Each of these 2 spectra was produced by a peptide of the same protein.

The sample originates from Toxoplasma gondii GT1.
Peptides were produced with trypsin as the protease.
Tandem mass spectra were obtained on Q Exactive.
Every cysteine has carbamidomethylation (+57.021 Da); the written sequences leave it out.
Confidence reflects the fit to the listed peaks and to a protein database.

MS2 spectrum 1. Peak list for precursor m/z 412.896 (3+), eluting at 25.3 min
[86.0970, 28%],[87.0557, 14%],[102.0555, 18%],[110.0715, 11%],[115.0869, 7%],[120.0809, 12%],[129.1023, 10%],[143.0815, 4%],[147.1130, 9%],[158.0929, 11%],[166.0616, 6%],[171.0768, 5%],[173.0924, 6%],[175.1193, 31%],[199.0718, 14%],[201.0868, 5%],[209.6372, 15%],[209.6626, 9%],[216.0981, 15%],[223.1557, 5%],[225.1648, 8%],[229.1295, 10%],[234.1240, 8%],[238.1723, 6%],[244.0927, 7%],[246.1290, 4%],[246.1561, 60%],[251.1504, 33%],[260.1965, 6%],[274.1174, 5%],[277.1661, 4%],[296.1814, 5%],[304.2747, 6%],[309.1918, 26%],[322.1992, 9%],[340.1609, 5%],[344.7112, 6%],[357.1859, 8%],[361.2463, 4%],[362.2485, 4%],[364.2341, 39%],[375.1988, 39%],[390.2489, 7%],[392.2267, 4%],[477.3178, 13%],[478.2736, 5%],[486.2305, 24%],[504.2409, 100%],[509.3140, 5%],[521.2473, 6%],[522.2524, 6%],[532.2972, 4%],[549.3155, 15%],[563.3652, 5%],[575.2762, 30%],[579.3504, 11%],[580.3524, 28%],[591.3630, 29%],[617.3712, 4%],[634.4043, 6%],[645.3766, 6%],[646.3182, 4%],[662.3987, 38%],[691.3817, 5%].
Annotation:
  86.10 immonium L/I
  87.06 immonium N
  102.06 immonium E
  110.07 immonium H
  115.09 internal-AA-CO
  143.08 internal-AA
  158.09 y1-NH3
  173.09 internal-AE-CO
  175.12 y1
  201.09 internal-AE
  223.16 a2
  229.13 y2-NH3
  246.16 y2
  251.15 b2
  296.18 b5^2+
  357.19 y3-H2O
  364.23 b3
  375.20 y3
  477.32 b4
  478.27 internal-HLLN
  486.23 y4-H2O
  504.24 y4
  563.37 a5
  575.28 y5
  591.36 b5
  634.40 a6
  645.38 b6-NH3
  646.32 y6
  662.40 b6
Call: IHLLNAAEEAR
Certainty: 99%

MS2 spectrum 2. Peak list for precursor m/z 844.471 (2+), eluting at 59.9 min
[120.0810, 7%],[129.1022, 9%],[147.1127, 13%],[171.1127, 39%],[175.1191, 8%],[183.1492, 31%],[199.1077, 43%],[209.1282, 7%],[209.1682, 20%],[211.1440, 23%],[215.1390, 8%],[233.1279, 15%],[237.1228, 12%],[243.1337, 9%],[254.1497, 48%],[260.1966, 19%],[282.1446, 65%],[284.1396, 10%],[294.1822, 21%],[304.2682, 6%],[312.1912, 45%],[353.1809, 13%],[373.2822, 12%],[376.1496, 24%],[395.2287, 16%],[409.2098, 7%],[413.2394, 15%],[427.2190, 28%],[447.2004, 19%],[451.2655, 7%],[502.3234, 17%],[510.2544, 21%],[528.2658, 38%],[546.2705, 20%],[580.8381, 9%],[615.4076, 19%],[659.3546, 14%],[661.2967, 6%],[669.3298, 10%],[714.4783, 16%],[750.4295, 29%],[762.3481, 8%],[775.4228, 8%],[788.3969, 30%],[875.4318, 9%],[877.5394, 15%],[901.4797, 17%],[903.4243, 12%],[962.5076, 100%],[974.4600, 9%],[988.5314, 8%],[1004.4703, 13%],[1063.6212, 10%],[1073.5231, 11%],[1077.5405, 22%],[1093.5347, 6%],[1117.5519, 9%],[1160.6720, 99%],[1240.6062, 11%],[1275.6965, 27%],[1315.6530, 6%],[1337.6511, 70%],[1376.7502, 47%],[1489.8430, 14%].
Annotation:
  129.10 y1-H2O
  147.11 y1
  171.11 a2
  183.15 internal-PI-CO
  199.11 b2
  211.14 internal-PI
  215.14 internal-IT
  243.13 internal-LE
  260.20 y2
  284.14 internal-PW
  294.18 b3-H2O
  312.19 b3
  373.28 y3
  395.23 b4-H2O
  413.24 b4
  427.22 internal-PITD
  447.20 internal-PWY
  502.32 y4
  510.25 b5-H2O
  528.27 b5
  546.27 internal-PWYV
  580.84 y9^2+
  615.41 y5
  659.35 internal-PWYVL
  714.48 y6
  788.40 internal-PWYVLE
  877.54 y7
  974.46 b8
  1063.62 y8
  1073.52 b9
  1160.67 y9
  1275.70 y10
  1315.65 b11
  1376.75 y11
  1489.84 y12
Call: TPITDPWYVLEILK
Certainty: 99%

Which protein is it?
Dihydropteroate synthase (TGGT1_259550, A0A125YWG2).

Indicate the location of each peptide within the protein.
TPITDPWYVLEILK (166-179), IHLLNAAEEAR (319-329).

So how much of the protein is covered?
The sequence coverage is 25 of 748 residues, equal to 3%.